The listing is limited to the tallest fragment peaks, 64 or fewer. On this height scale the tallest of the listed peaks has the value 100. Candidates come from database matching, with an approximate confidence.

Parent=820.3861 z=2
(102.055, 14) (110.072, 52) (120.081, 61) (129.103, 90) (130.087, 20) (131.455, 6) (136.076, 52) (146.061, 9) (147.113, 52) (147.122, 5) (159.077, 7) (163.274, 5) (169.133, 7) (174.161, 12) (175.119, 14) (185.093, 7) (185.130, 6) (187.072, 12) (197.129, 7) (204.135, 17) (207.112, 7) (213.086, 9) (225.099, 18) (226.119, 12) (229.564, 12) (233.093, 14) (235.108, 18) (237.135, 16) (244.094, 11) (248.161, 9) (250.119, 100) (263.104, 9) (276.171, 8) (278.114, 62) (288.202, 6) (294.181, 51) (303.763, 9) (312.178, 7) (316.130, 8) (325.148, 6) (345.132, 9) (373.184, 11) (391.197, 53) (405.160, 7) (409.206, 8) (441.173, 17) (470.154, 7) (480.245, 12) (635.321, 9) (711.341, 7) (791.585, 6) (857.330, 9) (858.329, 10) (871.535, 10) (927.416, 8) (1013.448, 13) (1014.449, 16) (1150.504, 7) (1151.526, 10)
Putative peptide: NYIVHSTDTEADFK (0.99)
Modified residues: none | Chemical formula: C72H106N18O26 | Matched intensity: 73% | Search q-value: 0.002 | From protein: Cytochrome P450 4g1 (Cyp4g1, Q9V3S0) | Measured neutral mass: 1638.758 Da
Peak identities: 102.055 (imm. E) | 110.072 (imm. H) | 120.081 (imm. F) | 129.103 (y1-H2O) | 130.087 (y1-NH3) | 136.076 (imm. Y) | 147.113 (y1) | 159.077 (internal-AD-CO) | 187.072 (internal-AD) | 225.099 (internal-HS) | 235.108 (internal-DF-CO) | 237.135 (internal-VH) | 250.119 (a2) | 263.104 (internal-DF) | 276.171 (y2-H2O) | 278.114 (b2) | 294.181 (y2) | 373.184 (b3-H2O) | 391.197 (b3) | 405.160 (internal-STDT) | 409.206 (y3) | 441.173 (internal-HSTD) | 480.245 (y4) | 1013.448 (y9) | 1014.449 (b9-NH3) | 1150.504 (y10)

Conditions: Taxonomy: Drosophila melanogaster. The sample: extract: affinity pull-down. Enzyme used for proteolysis: trypsin. MS2 spectra: HCD, acquired on Q Exactive.